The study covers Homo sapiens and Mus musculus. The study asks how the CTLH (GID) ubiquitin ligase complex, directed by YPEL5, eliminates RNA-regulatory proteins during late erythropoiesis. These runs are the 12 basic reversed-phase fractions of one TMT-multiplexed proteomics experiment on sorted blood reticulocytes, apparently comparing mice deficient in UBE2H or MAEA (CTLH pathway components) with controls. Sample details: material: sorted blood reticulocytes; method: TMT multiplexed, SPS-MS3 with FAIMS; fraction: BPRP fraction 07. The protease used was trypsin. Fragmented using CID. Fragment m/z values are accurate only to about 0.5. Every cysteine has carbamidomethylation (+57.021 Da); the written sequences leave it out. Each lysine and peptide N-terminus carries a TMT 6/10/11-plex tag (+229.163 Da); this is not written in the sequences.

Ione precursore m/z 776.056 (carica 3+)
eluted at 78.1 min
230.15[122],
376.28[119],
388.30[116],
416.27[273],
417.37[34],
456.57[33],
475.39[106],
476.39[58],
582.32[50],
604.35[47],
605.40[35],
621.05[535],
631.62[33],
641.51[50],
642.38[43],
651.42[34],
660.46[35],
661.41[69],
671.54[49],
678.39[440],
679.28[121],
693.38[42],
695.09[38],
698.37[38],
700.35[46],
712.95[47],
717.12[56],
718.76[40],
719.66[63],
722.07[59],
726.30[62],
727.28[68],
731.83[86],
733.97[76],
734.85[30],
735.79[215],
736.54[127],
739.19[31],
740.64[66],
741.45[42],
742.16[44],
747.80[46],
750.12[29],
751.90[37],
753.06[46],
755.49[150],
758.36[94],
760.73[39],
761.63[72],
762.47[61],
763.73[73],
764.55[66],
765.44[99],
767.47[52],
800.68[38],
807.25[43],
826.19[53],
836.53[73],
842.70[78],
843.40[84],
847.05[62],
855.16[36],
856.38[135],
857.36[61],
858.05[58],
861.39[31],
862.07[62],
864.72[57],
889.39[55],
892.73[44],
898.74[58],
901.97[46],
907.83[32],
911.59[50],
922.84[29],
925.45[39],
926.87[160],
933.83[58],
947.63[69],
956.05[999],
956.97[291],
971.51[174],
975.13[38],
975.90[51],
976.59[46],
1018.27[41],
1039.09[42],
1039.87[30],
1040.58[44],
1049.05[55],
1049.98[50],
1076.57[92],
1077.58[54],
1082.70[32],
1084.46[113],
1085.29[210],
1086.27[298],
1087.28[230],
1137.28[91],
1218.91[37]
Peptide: WPEVDDDSIEDLGEVK, carrying a sodium ion in place of a proton (+21.982 Da) at an undetermined site - fairly high
Matched peaks: 376.28 [y1], 388.30 [a1], 416.27 [b1], 417.37 [b1 M+1], 475.39 [y2], 604.35 [y3], 621.05 [y9^2], 661.41 [y4], 678.39 [y10^2], 735.79 [y11^2], 843.40 [y13^2], 856.38 [b5], 857.36 [b5 M+1], 911.59 [y6], 926.87 [b14^2], 956.05 [y15^2], 971.51 [b6], 1040.58 [y7]